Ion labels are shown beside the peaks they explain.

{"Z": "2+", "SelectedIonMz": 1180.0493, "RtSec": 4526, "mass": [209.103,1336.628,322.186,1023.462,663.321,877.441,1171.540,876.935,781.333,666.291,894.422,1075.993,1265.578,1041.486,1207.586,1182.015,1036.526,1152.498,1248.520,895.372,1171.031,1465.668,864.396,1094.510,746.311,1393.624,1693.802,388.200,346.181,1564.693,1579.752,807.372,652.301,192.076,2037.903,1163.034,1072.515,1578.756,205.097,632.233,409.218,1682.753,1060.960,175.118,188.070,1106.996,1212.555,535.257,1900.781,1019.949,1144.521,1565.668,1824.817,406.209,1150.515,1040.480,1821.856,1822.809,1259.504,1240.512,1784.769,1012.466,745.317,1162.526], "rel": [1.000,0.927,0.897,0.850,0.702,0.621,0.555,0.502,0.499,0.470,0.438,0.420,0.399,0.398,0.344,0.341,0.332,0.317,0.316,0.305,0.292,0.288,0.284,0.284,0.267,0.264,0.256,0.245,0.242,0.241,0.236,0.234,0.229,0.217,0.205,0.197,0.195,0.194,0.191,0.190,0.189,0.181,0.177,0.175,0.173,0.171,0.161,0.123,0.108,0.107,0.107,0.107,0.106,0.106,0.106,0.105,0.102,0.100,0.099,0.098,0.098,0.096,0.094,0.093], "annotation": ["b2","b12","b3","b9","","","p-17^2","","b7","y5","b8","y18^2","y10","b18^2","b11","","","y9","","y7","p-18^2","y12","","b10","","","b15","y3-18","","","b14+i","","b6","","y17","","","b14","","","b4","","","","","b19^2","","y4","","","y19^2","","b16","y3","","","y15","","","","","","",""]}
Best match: AHLSENELEALEKNDMEQMK, 99%
Calculated monoisotopic mass: 2358.0832 Da; Precursor error: +0.4 ppm; Source protein: RNA-binding protein 10 (RBM10, P98175); Species: Homo sapiens; Measured neutral mass: 2358.084 Da; Order not fixed by the main ion series: none

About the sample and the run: The analysed material came from Homo sapiens. Sample conditions: strain: K562; treatment: none (nuclear proteome); extract: nuclear extract, FASP digest; method: label-free, SAX fractionation; fraction: SAX pH 3. The peptides result from digestion with trypsin. Precursor fragmentation: HCD.